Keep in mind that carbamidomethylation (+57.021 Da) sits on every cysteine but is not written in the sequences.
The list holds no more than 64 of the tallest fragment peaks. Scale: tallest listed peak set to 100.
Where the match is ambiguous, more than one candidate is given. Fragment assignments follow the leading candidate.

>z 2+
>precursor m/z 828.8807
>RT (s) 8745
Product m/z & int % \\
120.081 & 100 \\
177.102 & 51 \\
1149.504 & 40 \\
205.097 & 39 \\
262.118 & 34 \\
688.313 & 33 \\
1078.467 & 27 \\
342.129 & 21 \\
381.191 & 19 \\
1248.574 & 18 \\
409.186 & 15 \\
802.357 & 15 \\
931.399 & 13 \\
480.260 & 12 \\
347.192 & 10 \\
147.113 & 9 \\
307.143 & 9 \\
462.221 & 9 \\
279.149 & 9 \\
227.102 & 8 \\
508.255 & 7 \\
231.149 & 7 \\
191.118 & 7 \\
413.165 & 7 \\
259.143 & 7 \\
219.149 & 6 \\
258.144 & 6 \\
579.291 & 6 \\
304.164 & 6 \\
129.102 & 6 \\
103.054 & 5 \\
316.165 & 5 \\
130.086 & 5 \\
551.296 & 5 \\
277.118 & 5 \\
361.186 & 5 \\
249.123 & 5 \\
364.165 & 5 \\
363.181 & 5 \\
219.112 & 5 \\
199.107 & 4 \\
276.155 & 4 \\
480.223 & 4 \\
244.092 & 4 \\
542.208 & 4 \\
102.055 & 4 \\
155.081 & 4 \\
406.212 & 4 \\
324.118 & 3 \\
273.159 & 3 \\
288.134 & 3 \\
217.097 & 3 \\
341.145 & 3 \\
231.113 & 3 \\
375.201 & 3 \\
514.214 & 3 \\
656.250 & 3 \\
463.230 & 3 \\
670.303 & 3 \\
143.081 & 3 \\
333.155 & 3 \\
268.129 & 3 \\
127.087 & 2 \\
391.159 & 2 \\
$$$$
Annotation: y1 = 147.113, y2 = 276.155, y3 = 347.192, y4 = 462.221, y6 = 688.313, y7 = 802.357, y8 = 931.399, y9 = 1078.467, y10 = 1149.504, y11 = 1248.574, b2 = 205.097, b3 = 262.118, b4 = 409.186, b5 = 508.255, b6 = 579.291, y1-H2O = 129.102, y1-NH3 = 130.086, y2-H2O = 258.144, y6-H2O = 670.303, a2 = 177.102, a4 = 381.191, a5 = 480.260, a6 = 551.296, int. AF-CO = 191.118, int. PE-CO = 199.107, int. AF = 219.112, int. PE = 227.102, int. EN = 244.092, int. FE-CO = 249.123, int. FE = 277.118, int. GFV = 304.164, int. PED-H2O = 324.118, int. ENP = 341.145, int. PED = 342.129, int. GFVA = 375.201, int. FEN = 391.159, int. PEDA = 413.165, int. PEDAE = 542.208, Imm-E = 102.055, Imm-F = 120.081
Match: GFGFVAFENPEDAEK 99%
PTMs: none
Theoretical neutral mass: 1655.7468 Da
Precursor error: +0.1 ppm
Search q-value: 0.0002
Observed mass: 1655.747 Da
Order not fixed by the main ion series: G1-F2, P10-E11

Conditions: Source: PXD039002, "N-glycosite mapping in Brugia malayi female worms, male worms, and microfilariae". Sampled organism(s): Brugia malayi. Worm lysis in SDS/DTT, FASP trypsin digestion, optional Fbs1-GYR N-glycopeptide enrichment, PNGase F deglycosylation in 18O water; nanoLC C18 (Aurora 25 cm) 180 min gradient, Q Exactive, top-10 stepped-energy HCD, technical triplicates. Conditions of this sample: material: whole worms; time: adult male; treatment: PNGase F deglycosylation in 18O water; extract: total tryptic peptides (no enrichment). Digestion: trypsin. Measurements were performed with Q Exactive as the instrument.